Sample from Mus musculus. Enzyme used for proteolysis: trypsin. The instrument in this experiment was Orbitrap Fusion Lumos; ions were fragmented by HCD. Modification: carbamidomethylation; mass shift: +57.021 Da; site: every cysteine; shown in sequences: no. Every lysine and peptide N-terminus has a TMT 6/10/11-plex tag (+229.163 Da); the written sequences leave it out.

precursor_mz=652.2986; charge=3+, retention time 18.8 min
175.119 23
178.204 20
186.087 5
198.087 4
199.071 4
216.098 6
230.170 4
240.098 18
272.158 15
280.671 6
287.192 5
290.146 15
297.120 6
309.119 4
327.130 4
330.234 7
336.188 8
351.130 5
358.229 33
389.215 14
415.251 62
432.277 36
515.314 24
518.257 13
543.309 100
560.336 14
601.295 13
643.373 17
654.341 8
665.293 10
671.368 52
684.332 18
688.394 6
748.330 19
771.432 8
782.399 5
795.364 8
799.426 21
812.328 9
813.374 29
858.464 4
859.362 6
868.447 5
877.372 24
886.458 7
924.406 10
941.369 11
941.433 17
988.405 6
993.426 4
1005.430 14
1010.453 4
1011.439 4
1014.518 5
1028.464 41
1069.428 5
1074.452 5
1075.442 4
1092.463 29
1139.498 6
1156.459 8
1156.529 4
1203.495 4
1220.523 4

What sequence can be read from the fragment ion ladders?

For precursor m/z 652.2986 and charge 3+: neutral mass 1953.874 Da.

y-ion ladder, read starting at the C-terminus, from H2O plus a proton (19.018):
y1 175.119: +156.101 = R
y2 290.146: +115.027 = D
y3 389.215: +99.069 = V
y4 518.257: +129.042 = E
y5 665.293: +147.036 = M(+15.99)
y6 812.328: +147.035 = M(+15.99)
y7 941.369: +129.041 = E
y8 1069.428: +128.059 = Q
y9 1156.459: +87.031 = S
Step from the final y ion to the whole peptide (MH+): 798.42 = a stretch that the mass alone does not identify

b series, N-terminal residue first, counted from a proton (1.007):
b1 287.192: +286.185 = G with the terminal +229.16
b2 358.229: +71.037 = A
b3 415.251: +57.022 = G
b4 543.309: +128.058 = Q
b5 671.368: +128.059 = Q
b6 799.426: +128.058 = Q
b7 886.458: +87.032 = S
b8 1014.518: +128.060 = Q

The match is GAGQQQSQEM[+15.9949]M[+15.9949]EVDR (calculated mass 1953.872 Da).

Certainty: confident, 99%
Peak assignments: y_1 (175.119) | y_2 (290.146) | y_3 (389.215) | y_4 (518.257) | y_5 (665.293) | y_6 (812.328) | y_7 (941.369) | y_8 (1069.428) | y_9 (1156.459) | b_1 (287.192) | b_2 (358.229) | b_3 (415.251) | b_4 (543.309) | b_5 (671.368) | b_6 (799.426) | b_7 (886.458) | b_8 (1014.518) | y_5-CH4SO (601.295) | y_6-CH4SO (748.330) | y_7-CH4SO (877.372) | y_8-CH4SO (1005.430) | y_9-CH4SO (1092.463) | y_10-CH4SO (1220.523) | b_5-NH3 (654.341) | b_6-NH3 (782.399) | b_7-H2O (868.447) | a_2 (330.234) | a_4 (515.314) | a_5 (643.373) | a_6 (771.432) | a_7 (858.464) | int. GQ (186.087) | int. QS-H2O (198.087) | int. QS (216.098) | whole tag (230.170)